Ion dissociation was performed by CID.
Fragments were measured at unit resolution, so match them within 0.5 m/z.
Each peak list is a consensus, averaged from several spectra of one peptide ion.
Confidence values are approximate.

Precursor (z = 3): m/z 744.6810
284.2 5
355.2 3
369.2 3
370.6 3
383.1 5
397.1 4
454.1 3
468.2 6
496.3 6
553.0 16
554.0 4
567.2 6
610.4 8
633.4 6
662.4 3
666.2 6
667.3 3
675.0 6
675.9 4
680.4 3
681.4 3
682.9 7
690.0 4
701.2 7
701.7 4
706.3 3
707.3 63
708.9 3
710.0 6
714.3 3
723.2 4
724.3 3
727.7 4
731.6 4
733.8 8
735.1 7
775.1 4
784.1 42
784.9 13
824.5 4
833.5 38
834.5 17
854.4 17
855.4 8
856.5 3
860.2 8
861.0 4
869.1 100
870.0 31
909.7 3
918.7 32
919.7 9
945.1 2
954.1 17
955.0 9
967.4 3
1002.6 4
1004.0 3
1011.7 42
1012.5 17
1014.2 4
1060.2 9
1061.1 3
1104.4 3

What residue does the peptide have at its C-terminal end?
Arginine, symbol R.

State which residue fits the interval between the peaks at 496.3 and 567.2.
gap=70.9; residue=alanine (A); residue mass=71.0

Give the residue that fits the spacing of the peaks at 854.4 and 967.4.
It works out to 113.0, which fits leucine or isoleucine (L/I) (residue mass 113.1).

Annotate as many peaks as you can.
y3+ at 369.2, b4+ at 397.1, b5+ at 496.3, y9++ at 553.0, b6+ at 567.2, y10++ at 610.4, b12++ at 633.4, b13++ at 690.0, y19+++ at 707.3, y13++ at 784.1, y14++ at 833.5, y7+ at 854.4, y7+ isotope at 855.4, y15++ at 869.1, y16++ at 918.7, y17++ at 954.1, y8+ at 967.4, y18++ at 1011.7, y19++ at 1060.2, y9+ at 1104.4

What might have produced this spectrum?
LPDAVAVSMEDHINPNC(+57.02)HGR
How sure: high

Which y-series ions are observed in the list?
y3, y7, y8, y9, y10, y13, y14, y15, y16, y17, y18 and y19.

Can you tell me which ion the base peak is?
m/z 869.1 corresponds to y15++, i.e. the last 15 residues (AVSMEDHINPNCHGR), charge 2+.

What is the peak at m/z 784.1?
The m/z 784.1 peak is y13++, meaning the last 13 residues (SMEDHINPNCHGR), charge 2+.

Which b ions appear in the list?
b4, b5, b6, b12 and b13.